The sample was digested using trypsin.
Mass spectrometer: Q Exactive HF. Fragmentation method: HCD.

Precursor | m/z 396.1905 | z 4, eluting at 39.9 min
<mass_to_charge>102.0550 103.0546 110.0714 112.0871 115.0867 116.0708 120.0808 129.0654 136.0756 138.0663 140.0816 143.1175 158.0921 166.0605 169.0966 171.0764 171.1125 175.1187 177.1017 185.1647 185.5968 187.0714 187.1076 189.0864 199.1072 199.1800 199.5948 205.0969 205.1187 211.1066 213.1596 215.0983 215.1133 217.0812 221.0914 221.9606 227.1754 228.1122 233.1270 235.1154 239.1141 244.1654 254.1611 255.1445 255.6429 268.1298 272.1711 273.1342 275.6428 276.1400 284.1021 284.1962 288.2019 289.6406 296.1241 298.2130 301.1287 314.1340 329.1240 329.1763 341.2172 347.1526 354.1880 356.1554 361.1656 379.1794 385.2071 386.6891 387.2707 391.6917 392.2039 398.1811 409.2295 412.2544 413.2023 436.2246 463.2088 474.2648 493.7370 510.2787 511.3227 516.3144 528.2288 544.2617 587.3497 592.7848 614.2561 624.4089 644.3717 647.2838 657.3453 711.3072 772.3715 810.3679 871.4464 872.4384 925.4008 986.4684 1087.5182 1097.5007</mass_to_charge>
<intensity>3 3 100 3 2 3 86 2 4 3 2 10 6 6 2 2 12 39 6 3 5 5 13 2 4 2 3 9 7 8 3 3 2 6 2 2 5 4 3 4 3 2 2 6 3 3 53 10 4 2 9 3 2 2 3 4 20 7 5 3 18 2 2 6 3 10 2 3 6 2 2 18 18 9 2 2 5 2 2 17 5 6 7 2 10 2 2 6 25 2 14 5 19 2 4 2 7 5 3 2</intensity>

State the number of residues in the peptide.
13 amino acid residues.

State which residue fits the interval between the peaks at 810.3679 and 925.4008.
The gap equals 115.0329 and corresponds to aspartate (D), which has a residue mass of 115.0269.

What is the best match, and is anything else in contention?
PYHPTDVDFTHPR - 99%

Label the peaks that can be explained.
y1 = 175.1187, y2 = 272.1711, y3 = 409.2295, y3++ = 205.1187, y4 = 510.2787, y4++ = 255.6429, y5 = 657.3453, y5++ = 329.1763, y6 = 772.3715, y6++ = 386.6891, y7 = 871.4464, y7++ = 436.2246, y8 = 986.4684, y8++ = 493.7370, y9 = 1087.5182, y9++ = 544.2617, y10++ = 592.7848, b3 = 398.1811, b3++ = 199.5948, b6 = 711.3072, b6++ = 356.1554, b7 = 810.3679, b8 = 925.4008, b8++ = 463.2088, y1-NH3 = 158.0921, y2-H2O = 254.1611, y2-NH3 = 255.1445, y3-NH3 = 392.2039, b4-H2O++ = 239.1141, b5-H2O++ = 289.6406, b6-H2O++ = 347.1526, a2 = 233.1270, parent-H2O++++ = 391.6917, internal PT-CO = 171.1125, internal TD-CO = 189.0864, internal PT = 199.1072, internal TD = 217.0812, internal YH-CO = 273.1342, internal PTD-H2O = 296.1241, internal YH = 301.1287, internal PTD = 314.1340, internal PTDV = 413.2023, internal PTDVD = 528.2288, imm(H) = 110.0714, imm(R-NH3) = 112.0871, imm(F) = 120.0808, imm(Y) = 136.0756

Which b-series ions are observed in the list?
b3, b6, b7 and b8.

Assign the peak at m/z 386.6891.
The peak at m/z 386.6891 belongs to y6++, i.e. the last 6 residues (DFTHPR), charge 2+.